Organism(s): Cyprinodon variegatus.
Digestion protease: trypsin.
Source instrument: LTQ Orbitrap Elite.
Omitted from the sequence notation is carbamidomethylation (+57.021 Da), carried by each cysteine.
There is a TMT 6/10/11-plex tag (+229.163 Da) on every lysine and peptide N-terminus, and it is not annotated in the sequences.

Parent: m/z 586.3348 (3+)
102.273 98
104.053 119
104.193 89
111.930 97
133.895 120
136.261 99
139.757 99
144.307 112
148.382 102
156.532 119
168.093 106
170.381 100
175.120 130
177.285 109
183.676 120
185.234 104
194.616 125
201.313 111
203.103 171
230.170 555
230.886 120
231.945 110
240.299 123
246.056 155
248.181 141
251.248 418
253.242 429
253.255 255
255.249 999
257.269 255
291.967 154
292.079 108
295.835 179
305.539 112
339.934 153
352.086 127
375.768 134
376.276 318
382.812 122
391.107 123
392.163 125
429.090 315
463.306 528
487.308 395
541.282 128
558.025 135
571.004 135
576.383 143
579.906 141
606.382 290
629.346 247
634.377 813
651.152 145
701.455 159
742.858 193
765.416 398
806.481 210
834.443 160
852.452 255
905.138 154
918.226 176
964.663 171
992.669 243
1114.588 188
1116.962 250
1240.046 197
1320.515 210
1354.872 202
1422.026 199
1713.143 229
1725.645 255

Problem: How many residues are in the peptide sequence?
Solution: 12 residues.

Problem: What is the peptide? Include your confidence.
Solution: LSGFMSVTEISK
Confidence: 99%

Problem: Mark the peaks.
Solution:
634.377 b4
230.170 intact tag
463.306 y2
765.416 b5
487.308 b3
376.276 y1
606.382 a4
852.452 b6
806.481 y5
834.443 b6-H2O
104.053 imm(M)